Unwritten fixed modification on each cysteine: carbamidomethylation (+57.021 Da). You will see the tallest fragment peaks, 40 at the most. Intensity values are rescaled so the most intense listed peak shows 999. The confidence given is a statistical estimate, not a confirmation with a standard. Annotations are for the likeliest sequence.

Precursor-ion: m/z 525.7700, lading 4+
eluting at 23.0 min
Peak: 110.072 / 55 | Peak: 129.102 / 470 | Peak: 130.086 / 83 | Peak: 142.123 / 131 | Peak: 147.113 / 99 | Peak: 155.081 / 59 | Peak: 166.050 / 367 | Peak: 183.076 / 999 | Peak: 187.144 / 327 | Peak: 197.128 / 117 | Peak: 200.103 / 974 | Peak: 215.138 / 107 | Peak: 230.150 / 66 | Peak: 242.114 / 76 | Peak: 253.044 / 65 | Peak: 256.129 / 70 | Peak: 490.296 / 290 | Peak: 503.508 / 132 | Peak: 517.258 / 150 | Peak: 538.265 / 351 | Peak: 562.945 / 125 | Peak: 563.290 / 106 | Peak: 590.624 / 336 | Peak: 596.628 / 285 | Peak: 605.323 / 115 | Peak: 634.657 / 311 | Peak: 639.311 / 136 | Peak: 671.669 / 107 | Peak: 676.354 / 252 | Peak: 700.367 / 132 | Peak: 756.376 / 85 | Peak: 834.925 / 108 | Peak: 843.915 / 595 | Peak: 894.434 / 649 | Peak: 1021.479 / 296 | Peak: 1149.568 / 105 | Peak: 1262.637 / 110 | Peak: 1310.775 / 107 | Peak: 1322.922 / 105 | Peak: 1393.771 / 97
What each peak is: {"b2-NH3": 183.076, "b2": 200.103, "y16++": 894.434, "y15++": 843.915, "y1-H2O": 129.102, "int. IT-CO": 187.144, "y9": 1021.479, "y4": 490.296, "y16+++": 596.628, "y6": 676.354, "y12++": 700.367, "y15+++": 562.945, "int. IT-H2O": 197.128, "y5": 605.323, "y11": 1262.637, "int. IT": 215.138, "y10": 1149.568, "y1": 147.113, "y13-NH3++": 756.376, "y1-NH3": 130.086, "int. TK": 230.150, "H immonium": 110.072}
Proposed peptide: AQITGTEHLKESEADNTKK, probability 99%
Precursor error: +0.7 ppm; Cleavages seen: 11 of 18; Protein's organism: Homo sapiens; Neutral mass: 2099.051 Da; Residues the ladder does not order: A1-Q2, G5-E7, E11-E13, N16-K18

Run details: Source organism: Homo sapiens. Spectra were acquired by HCD fragmentation.